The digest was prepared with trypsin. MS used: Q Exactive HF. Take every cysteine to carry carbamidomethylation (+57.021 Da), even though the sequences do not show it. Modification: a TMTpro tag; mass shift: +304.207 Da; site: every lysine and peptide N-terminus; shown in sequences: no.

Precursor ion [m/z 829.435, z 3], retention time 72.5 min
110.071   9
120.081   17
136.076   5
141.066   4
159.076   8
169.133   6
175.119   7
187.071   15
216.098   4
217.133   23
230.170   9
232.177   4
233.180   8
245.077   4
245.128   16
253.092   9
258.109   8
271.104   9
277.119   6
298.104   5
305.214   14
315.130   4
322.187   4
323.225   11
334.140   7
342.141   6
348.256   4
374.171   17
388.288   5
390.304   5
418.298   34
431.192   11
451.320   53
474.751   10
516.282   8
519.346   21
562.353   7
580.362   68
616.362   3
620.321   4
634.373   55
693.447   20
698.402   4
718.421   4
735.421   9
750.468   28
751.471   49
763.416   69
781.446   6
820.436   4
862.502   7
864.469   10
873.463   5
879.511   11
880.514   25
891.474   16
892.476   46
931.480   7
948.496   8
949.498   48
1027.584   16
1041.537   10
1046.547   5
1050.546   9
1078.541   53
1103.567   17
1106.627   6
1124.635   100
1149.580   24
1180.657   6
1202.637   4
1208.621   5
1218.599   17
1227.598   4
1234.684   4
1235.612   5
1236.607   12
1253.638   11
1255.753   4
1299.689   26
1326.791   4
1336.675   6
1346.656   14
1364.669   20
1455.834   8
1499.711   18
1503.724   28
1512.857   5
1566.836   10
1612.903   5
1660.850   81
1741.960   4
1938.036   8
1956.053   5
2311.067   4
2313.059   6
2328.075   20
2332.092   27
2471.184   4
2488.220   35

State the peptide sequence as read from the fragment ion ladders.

The precursor's neutral mass is 2485.283 Da, given m/z 829.435 and charge 3+.

y ladder as read from the C-terminus, with water plus a proton (19.018) as the base:
y1 451.320: +432.302 = K(+304.21)
y2 580.362: +129.042 = E
y3 693.447: +113.085 = L/I
y4 750.468: +57.021 = G
y5 879.511: +129.043 = E
Whole peptide (MH+) minus the last y ion: 1606.78 = unidentified residues

b series read N-terminus first; origin at a proton (1.007):
b1 418.298: +417.291 = L/I with the terminal +304.21
b2 519.346: +101.048 = T
b3 634.373: +115.027 = D
b4 763.416: +129.043 = E
b5 891.474: +128.058 = Q
b6 948.496: +57.022 = G
b 1235.612: +287.116 = maybe T + W; order not shown

Joining the ladders at b 1235.612 and y 879.511: 372.17 = perhaps W + W

So far the sequence reads LTDEQG{287.116}{372.17}EGLEK, with masses in place of the unread parts. Leu and Ile weigh the same, so both are written L.

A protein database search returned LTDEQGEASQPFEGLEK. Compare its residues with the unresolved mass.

EAS weighs 287.112, for the gap of 287.116.
QPF weighs 372.180, for the gap of 372.17.
Calculated mass 2485.283 Da; observed 2485.283 Da.

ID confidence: 0.99
Fragment matches: 763.42 [b4], 580.36 [y2], 634.37 [b3], 451.32 [y1], 418.30 [b1], 750.47 [y4], 519.35 [b2], 693.45 [y3], 120.08 [imm. F], 374.17 [internal-PFE], 891.47 [b5], 305.21 [cleaved tag], 431.19 [internal-PFEG], 879.51 [y5], 735.42 [a4], 948.50 [b6], 258.11 [internal-GEA], 562.35 [y2-18], 334.14 [internal-FEG], 1235.61 [b9], 390.30 [a1], 873.46 [b5-18], 315.13 [internal-EQG], 616.36 [b3-18]